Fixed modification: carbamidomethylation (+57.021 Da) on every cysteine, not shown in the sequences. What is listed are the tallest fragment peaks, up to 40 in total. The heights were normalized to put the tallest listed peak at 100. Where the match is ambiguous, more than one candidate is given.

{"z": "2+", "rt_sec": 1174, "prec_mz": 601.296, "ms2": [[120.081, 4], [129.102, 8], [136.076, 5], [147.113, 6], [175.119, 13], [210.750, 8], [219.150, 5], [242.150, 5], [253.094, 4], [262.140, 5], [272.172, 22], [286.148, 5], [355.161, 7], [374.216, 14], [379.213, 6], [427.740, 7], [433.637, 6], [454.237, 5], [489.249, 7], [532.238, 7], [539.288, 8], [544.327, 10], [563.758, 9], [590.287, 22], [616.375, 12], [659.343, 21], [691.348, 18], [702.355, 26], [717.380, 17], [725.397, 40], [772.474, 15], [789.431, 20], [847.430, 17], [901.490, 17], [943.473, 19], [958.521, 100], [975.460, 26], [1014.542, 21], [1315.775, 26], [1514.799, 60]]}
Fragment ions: y1 at 175.119; y3 at 374.216; y4 at 489.249; y5 at 590.287; y8 at 847.430; b4 at 355.161; y2-NH3 at 286.148
Best match: PAADGSLTDAQR
Estimated confidence: fairly high, 90%
Mods: none
Molecular formula: C48H80N16O20
Cleavages seen: 5 of 11
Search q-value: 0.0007
Protein's organism: Chlamydomonas reinhardtii
Observed mass: 1200.577 Da
Termini: one end was not made by the enzyme

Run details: In terms of species, the sample is from Chlamydomonas reinhardtii. The protease used was trypsin. MS/MS acquired on Q Exactive HF.